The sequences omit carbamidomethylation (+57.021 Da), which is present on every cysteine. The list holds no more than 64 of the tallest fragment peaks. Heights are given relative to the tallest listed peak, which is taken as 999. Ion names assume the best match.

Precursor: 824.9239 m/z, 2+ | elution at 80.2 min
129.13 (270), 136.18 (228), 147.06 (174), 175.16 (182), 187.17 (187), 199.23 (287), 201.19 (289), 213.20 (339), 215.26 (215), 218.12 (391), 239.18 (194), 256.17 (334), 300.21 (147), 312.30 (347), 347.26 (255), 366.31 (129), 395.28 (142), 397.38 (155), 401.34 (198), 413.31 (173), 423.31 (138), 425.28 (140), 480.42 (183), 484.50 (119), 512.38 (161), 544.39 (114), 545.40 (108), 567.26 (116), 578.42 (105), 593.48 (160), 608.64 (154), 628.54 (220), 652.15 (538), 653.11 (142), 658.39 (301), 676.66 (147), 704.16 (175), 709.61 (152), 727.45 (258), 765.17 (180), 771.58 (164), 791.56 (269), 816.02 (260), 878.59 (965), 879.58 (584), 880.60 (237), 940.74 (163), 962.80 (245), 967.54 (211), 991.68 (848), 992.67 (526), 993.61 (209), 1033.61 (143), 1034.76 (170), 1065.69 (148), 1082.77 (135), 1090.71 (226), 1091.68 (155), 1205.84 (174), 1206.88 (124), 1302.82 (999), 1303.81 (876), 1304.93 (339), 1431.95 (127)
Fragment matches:
mz,ion
175.16,y1
401.34,y3
628.54,y5
791.56,y6
878.59,y7
991.68,y8
1090.71,y9
1205.84,y10
1302.82,y11
652.15,y11++
1431.95,y12
218.12,b2
347.26,b3
658.39,b6
816.02,prec-H2O++
136.18,imm Y
879.58,y7 isotope
992.67,y8 isotope
1091.68,y9 isotope
1206.88,y10 isotope
1303.81,y11 isotope
Rank 1: GCEPDVISYNILLR
Confidence: confident
Not ruled out: none found
Elemental formula: C72H117N19O23S | Monoisotopic mass: 1647.8290 Da | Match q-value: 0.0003 | Observed mass: 1647.833 Da | Residues the ladder does not order: G1-C2, N10-I11

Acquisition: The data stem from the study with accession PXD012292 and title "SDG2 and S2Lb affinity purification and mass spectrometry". Organism(s): Arabidopsis thaliana. Sample details: material: seedlings; time: 10 days old. Digest: trypsin. The data come from Orbitrap Fusion. Expect fragment mass errors of up to 0.5 m/z.